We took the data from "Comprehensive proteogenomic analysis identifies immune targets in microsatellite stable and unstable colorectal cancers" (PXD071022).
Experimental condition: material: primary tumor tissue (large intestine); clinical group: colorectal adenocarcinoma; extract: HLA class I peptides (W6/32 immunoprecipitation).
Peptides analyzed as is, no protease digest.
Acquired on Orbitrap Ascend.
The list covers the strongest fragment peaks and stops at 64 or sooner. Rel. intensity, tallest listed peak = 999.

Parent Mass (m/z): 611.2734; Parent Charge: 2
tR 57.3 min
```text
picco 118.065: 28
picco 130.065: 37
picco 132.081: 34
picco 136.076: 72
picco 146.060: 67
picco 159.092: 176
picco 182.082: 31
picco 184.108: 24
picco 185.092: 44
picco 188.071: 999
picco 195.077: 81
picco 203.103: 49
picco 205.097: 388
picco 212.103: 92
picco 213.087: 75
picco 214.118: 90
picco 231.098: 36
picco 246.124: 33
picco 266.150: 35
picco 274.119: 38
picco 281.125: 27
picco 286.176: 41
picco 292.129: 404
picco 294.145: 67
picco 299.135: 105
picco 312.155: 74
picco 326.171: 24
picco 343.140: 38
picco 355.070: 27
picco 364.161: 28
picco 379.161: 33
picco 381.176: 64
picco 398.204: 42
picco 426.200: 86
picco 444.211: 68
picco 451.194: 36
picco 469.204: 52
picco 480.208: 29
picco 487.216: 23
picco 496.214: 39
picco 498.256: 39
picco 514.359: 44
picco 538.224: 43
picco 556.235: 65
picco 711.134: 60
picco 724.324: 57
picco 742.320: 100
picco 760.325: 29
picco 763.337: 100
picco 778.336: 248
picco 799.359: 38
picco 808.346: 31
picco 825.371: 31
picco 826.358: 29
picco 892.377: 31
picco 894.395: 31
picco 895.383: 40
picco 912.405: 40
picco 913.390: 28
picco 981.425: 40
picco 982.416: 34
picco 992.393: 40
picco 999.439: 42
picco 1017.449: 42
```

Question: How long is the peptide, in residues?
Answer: The peptide has 11 residues.

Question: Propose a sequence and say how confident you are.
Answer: ETVNPNSTSSW - very strong, 99%

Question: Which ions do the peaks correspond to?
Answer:
* 159.09 = immonium W
* 184.11 = internal-NP-CO
* 203.10 = a2+
* 205.10 = y1+
* 212.10 = internal-NP
* 213.09 = b2-H2O+
* 214.12 = internal-VN
* 231.10 = b2+
* 274.12 = y2-H2O+
* 281.13 = internal-PNS-H2O
* 292.13 = y2+
* 299.14 = internal-PNS
* 312.16 = b3-H2O+
* 379.16 = y3+
* 426.20 = b4-H2O+
* 444.21 = b4+
* 480.21 = y4+
* 487.22 = internal-PNSTS
* 724.32 = b7-H2O+
* 760.33 = y7-H2O+
* 778.34 = y7+
* 825.37 = b8-H2O+
* 826.36 = b8-NH3+
* 892.38 = y8+
* 912.41 = b9-H2O+
* 913.39 = b9-NH3+
* 999.44 = b10-H2O+
* 1017.45 = b10+